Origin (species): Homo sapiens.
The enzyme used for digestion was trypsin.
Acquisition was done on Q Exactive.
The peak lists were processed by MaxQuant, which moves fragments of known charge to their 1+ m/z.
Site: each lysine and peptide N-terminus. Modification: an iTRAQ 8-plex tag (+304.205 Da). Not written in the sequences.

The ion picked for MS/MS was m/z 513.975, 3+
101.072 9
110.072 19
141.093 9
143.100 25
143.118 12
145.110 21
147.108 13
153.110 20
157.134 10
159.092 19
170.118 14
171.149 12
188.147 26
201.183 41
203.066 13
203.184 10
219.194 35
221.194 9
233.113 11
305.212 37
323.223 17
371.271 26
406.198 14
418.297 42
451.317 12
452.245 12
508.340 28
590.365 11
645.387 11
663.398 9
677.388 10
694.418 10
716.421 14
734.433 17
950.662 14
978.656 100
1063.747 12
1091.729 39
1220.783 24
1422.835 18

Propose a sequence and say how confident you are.
- IQKLESDV | 0.98

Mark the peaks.
  978.656 b3
  418.297 b1
  1091.729 b4
  305.212 intact tag
  1220.783 b5
  1422.835 b7
  950.662 a3
  1063.747 a4
  233.113 y2
  101.072 immonium Q